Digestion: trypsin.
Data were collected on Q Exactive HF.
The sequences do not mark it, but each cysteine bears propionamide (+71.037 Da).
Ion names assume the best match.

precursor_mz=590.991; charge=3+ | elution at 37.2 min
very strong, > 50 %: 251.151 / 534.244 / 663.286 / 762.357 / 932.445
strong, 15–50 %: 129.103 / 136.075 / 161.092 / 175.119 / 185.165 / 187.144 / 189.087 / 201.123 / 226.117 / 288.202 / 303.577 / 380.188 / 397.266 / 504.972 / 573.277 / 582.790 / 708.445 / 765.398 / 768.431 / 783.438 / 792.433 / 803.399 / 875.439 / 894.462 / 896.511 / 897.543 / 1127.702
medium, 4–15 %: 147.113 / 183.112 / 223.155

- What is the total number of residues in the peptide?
  It has 15 residues.

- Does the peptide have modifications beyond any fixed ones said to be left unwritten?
  No, none to report.

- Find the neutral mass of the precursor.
  1769.951 Da, where the mass equals 3 times (m/z − 1.00728).

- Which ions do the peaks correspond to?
  175.119 y1, 534.244 y4, 663.286 y5, 762.357 y6, 875.439 y7, 189.087 b2, 783.438 b7, 896.511 b8, 161.092 a2, 226.117 int. PQ

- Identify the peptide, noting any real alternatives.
  TSPQQKLIIVEGCQR [high]

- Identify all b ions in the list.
  b2, b7 and b8.